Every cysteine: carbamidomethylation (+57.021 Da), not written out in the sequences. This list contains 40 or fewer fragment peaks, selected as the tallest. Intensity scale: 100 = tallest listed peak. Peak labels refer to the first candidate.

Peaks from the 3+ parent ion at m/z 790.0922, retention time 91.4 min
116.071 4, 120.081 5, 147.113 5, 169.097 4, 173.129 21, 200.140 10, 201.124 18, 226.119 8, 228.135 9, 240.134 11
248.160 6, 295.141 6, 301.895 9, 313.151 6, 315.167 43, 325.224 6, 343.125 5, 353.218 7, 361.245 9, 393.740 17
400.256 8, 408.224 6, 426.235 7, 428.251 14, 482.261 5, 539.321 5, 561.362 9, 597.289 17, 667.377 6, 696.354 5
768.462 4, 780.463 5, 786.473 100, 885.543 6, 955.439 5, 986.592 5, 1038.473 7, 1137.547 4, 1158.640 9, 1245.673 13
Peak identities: y7 (786.473); b3 (315.167); a2 (173.129); b2 (201.124); y7²⁺ (393.740); int(PAAIED) (597.289); b4 (428.251); y12 (1245.673); int(PAA) (240.134); int(LN-CO) (200.140); y11 (1158.640); y3 (361.245); int(LN) (228.135); y5 (561.362); int(PQ) (226.119); a4 (400.256); int(LPAA) (353.218); int(TVPQ) (426.235); y8 (885.543); int(PQS) (313.151); y2 (248.160); b7 (667.377); int(PQS-H2O) (295.141); int(PAAIE) (482.261); y9 (986.592); b8 (780.463); int(PQSIL) (539.321); y1 (147.113); y7-H2O (768.462); y2-NH3²⁺ (116.071); int(PA) (169.097)
Match: SLNLPAAIEDVSGDTVPQSILTK
P(correct): 99%
Alternatives: nothing close
Precursor error: +0.6 ppm
Explained intensity: 88%
Source protein: Programmed cell death 6-interacting protein (PDCD6IP, Q8WUM4)
Location: 398-420
Residues the ladder does not order: S1-L2, P5-A7, E9-V11, G13-D14, P17-Q18, S19-I20

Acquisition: Sample source (organism): Homo sapiens. The sample: material: saliva; clinical group: healthy; fraction: 3. Peptide fragmentation: HCD.